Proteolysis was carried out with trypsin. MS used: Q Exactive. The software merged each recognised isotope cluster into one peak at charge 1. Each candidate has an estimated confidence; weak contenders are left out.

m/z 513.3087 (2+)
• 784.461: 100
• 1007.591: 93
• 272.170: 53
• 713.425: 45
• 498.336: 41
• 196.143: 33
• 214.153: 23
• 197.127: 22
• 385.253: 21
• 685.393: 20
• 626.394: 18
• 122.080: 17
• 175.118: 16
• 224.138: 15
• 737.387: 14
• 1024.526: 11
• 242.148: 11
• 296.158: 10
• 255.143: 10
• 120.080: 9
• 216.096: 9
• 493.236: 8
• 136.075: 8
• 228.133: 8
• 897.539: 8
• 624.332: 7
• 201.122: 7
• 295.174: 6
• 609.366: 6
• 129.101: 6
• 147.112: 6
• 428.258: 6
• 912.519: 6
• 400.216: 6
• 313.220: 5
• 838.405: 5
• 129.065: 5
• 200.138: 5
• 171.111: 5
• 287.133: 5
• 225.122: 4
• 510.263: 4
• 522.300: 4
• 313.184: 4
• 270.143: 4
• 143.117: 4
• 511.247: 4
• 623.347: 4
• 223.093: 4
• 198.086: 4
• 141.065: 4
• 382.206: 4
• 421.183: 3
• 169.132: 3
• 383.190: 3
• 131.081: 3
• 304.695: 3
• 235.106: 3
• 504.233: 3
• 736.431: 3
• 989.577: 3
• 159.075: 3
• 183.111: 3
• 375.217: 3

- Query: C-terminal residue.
  That is arginine (R).

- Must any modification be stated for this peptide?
  No, none.

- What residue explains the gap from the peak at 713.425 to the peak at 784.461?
  That is a gap of 71.036, so it matches alanine (A) (residue mass 71.037).

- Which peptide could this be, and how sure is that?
  QLASQLIPR
How sure: 99%
Alternatives: none

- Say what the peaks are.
  y7 at 784.461, y2 at 272.170, y6 at 713.425, y4 at 498.336, a2 at 214.153, y3 at 385.253, y5 at 626.394, y1 at 175.118, b2-H2O at 224.138, b2 at 242.148, b3-NH3 at 296.158, y2-NH3 at 255.143, internal SQ at 216.096, y8 at 897.539, b6-NH3 at 624.332, b3-H2O at 295.174, y5-NH3 at 609.366, b4 at 400.216, internal ASQ at 287.133, b2-NH3 at 225.122, b5-H2O at 510.263, b3 at 313.184, b5-NH3 at 511.247, b6-H2O at 623.347, internal SQ-H2O at 198.086, internal AS-H2O at 141.065, b4-H2O at 382.206, b4-NH3 at 383.190, internal AS-CO at 131.081, b7-H2O at 736.431, internal AS at 159.075

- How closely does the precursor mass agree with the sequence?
  Theoretical m/z 513.3087; mass error -0.1 ppm.

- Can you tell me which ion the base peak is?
  It is y7 at m/z 784.461: the last 7 residues (ASQLIPR), charge 1+.